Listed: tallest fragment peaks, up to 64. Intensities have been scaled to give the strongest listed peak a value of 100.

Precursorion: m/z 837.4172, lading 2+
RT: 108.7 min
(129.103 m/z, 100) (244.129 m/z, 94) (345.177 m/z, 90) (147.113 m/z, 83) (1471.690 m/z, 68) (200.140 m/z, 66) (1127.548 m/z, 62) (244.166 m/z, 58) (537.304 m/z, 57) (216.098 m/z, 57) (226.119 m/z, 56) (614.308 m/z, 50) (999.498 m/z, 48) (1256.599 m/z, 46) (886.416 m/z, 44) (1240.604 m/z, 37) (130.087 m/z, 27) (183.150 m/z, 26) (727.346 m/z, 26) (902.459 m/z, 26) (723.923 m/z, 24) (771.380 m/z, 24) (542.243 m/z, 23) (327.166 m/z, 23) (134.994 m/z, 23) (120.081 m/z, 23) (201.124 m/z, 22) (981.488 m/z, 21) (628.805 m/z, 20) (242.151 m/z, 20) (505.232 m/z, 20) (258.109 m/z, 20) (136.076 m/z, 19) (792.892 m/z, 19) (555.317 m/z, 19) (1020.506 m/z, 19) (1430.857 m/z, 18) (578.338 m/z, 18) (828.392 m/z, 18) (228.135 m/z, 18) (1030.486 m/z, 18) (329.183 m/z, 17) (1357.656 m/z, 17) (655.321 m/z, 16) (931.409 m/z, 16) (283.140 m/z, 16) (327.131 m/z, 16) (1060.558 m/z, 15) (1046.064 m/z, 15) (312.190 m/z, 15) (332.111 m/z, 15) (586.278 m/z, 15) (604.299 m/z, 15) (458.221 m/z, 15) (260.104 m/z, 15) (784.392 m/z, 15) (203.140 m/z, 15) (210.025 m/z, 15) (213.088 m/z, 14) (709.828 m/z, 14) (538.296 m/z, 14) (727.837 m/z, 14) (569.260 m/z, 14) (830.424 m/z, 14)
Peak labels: 200.14 -> internal NI-CO, 201.12 -> internal IS, 203.14 -> y2, 216.10 -> internal TN, 226.12 -> b2-H2O, 228.14 -> internal NI, 242.15 -> internal IQ, 244.13 -> b2, 258.11 -> internal QE, 312.19 -> internal TPI, 327.17 -> b3-H2O, 329.18 -> internal TNI, 332.11 -> internal SED, 345.18 -> b3, 458.22 -> internal ETNI, 537.30 -> b5-H2O, 542.24 -> internal PISED, 555.32 -> b5, 628.81 -> b11 2+, 727.35 -> b13-H2O 2+, 727.84 -> b13-NH3 2+, 771.38 -> b7, 792.89 -> b14 2+, 886.42 -> b8, 981.49 -> b9-H2O, 999.50 -> b9, 1127.55 -> b10, 1256.60 -> b11, 1357.66 -> b12, 1471.69 -> b13
Rank 1: DKTPISEDIQETNIA
Reliability: 99%
Not ruled out: none close
Calculated mass: 1672.8156 Da; Precursor error: +2.6 ppm; Share of listed intensity explained: 55%; Cleavages seen: 11 of 14; Source protein: Probetacellulin (Btc, Q05928); Order taken from the database: D1-K2, P4-I5, S6-E7

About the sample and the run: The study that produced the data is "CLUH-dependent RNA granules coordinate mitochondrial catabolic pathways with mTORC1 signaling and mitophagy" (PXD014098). The sample is from Mus musculus. Sample conditions: material: primary hepatocytes; genotype: liver-specific Cluh knockout. Proteolytic enzyme: trypsin. Measured on Q Exactive (HCD).